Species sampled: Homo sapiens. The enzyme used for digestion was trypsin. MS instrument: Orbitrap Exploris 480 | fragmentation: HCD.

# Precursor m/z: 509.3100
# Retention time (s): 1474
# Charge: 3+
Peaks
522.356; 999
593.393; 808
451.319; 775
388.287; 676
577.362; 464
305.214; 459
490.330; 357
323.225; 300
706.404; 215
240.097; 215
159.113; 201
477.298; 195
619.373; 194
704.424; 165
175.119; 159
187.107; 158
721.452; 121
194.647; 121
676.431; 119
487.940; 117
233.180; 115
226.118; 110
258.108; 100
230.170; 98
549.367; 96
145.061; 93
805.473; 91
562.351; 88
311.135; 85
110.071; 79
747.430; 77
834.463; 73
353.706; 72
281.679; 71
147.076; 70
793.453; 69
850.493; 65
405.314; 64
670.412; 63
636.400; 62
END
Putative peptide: VSGK(tmtpro)EQAAK(tmtpro)
Match probability: 0.99
Runners-up: none close
Modifications: a TMTpro tag on K4 and a TMTpro tag on K9
Elemental formula: C54[13C]14H118N14[15N]4O20
Calculated monoisotopic mass: 1524.9121 Da
Share of listed intensity explained: 70%
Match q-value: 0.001
Protein match: Carboxypeptidase B2 (CPB2, Q96IY4)
Location: 163-171
Organism: Homo sapiens
Stretches of unproven order: V1-S2, G3-K4
Explained peaks: 145.061 is int SG; 159.113 is a2+; 187.107 is b2+; 226.118 is b3-H2O+; 240.097 is int EQ-H2O; 258.108 is int EQ; 305.214 is cleaved tag; 451.319 is y1+; 490.330 is int GK(tmtpro); 522.356 is y2+; 562.351 is int K(tmtpro)E; 577.362 is int SGK(tmtpro); 593.393 is y3+; 619.373 is int GK(tmtpro)E; 670.412 is y7++; 676.431 is b4+; 704.424 is y4-NH3+; 706.404 is int SGK(tmtpro)E; 721.452 is y4+; 747.430 is int GK(tmtpro)EQ; 805.473 is b5+; 850.493 is y5+